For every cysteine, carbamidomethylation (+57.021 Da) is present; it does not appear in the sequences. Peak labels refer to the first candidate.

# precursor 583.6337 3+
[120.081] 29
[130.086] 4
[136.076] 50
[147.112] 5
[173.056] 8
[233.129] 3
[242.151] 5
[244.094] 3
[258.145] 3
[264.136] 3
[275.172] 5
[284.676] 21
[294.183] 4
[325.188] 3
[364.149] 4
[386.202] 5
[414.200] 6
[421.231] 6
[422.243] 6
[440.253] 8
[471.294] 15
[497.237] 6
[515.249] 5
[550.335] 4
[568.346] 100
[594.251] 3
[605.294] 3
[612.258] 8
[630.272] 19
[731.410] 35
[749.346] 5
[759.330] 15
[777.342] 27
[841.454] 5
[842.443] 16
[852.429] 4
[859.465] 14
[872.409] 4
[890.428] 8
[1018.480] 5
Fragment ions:
* 147.112 = y1
* 275.172 = y2
* 471.294 = y4
* 568.346 = y5
* 284.676 = y5²⁺
* 731.410 = y6
* 859.465 = y7
* 173.056 = b2
* 244.094 = b3
* 414.200 = b5
* 515.249 = b6
* 630.272 = b7
* 777.342 = b8
* 890.428 = b9
* 1018.480 = b10
* 130.086 = y1-NH3
* 258.145 = y2-NH3
* 842.443 = y7-NH3
* 497.237 = b6-H2O
* 612.258 = b7-H2O
* 759.330 = b8-H2O
* 872.409 = b9-H2O
* 386.202 = a5
* 749.346 = a8
* 242.151 = internal IQ
* 294.183 = internal PPV
* 325.188 = internal PVQ
* 364.149 = internal TDF
* 422.243 = internal PPVQ
* 120.081 = F immonium
* 136.076 = Y immonium
Sequence: N(deam)GAGLTDFIQYPPVQK (99%)
Modifications: deamidation on N1
Molecular formula: C80H121N19O25
Precursor error: +0.7 ppm
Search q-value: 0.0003
Observed mass: 1747.879 Da
Order not fixed by the main ion series: N1-G2, G4-L5, P13-V14

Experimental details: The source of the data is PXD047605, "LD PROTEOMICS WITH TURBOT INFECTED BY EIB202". In terms of species, the sample is from Scophthalmus maximus. Sample conditions: material: liver lipid droplets; time: 48 hours post-injection; treatment: PBS injection (control). The protease used was trypsin. Run on Q Exactive HF, fragmented with HCD.